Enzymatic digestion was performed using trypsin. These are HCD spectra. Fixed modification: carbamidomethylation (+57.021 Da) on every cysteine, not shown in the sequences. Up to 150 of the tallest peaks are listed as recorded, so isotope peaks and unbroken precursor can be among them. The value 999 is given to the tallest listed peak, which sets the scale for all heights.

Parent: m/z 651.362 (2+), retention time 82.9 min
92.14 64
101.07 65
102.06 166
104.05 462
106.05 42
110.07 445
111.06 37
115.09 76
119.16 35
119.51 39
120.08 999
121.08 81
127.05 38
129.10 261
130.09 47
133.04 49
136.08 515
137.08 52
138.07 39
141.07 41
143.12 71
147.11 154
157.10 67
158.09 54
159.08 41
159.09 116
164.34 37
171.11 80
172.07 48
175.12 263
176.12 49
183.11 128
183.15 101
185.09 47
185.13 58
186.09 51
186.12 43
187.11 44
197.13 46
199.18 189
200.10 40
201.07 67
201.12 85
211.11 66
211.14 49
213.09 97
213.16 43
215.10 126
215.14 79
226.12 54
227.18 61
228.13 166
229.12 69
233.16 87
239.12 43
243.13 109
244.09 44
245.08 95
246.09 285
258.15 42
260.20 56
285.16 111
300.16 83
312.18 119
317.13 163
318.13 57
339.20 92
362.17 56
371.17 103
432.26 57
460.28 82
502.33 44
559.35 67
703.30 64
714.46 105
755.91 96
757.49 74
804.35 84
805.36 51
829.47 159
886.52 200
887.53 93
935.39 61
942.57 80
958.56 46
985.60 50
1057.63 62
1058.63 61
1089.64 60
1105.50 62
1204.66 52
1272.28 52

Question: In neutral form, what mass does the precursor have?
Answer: The expression (m/z − 1.00728) × 2 evaluates to 1300.709 Da.

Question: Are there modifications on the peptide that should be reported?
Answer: The answer is no.

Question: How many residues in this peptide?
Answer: The peptide has 12 residues.

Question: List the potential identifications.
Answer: MNAVEVVVAELK (high)

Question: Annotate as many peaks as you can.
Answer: 102.06 is imm. E; 104.05 is imm. M; 129.10 is y1-H2O; 130.09 is y1-NH3; 147.11 is y1; 246.09 is b2; 260.20 is y2; 317.13 is b3; 318.13 is b3 M+1; 460.28 is y4; 559.35 is y5; 757.49 is y7; 886.52 is y8; 887.53 is y8 M+1; 985.60 is y9

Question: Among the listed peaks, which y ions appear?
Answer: y1, y2, y4, y5, y7, y8 and y9.

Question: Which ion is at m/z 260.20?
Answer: At m/z 260.20 the ion is y2, which denotes the last 2 residues (LK), charge 1+.

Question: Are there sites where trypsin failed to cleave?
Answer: No.